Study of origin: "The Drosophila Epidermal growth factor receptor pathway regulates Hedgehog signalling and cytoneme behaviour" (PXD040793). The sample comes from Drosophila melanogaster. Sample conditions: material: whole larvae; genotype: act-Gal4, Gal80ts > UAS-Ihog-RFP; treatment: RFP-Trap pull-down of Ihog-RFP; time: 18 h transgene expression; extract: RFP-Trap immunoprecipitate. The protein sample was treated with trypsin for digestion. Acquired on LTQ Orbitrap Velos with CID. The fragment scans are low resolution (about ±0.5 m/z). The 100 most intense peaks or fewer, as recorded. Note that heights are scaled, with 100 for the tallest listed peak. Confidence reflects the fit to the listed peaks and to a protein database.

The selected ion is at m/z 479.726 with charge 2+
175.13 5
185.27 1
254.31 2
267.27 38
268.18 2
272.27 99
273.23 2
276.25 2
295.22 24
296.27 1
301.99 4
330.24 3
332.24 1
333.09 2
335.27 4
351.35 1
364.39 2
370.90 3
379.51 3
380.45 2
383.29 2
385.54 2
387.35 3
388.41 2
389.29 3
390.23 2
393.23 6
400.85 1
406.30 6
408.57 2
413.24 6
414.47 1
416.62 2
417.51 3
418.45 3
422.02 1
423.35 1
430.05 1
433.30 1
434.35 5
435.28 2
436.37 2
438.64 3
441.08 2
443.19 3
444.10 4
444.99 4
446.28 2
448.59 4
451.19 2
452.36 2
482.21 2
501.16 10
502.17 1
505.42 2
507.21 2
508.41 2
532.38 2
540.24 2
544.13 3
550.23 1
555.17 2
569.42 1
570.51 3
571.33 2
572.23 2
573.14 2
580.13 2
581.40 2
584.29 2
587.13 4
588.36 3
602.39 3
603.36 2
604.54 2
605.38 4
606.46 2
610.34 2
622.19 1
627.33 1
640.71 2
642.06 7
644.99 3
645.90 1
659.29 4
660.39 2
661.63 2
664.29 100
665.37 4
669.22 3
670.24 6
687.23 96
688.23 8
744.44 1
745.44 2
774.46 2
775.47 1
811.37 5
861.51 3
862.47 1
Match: FFYNDPR (confidence 0.99)
Modifications: none
Chemical formula: C46H59N11O12
Theoretical neutral mass: 957.4345 Da
Bond coverage: 6 of 6
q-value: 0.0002
Observed mass: 957.437 Da
Stretches of unproven order: none
Fragment ions: y1 at 175.13, a2 at 267.27, y2 at 272.27, b2 at 295.22, y4 at 501.16, y4 M+1 at 502.17, b4 at 572.23, a5 at 659.29, y5 at 664.29, y5 M+1 at 665.37, b5-H2O at 669.22, b5-NH3 at 670.24, b5 at 687.23, b5 M+1 at 688.23, y6 at 811.37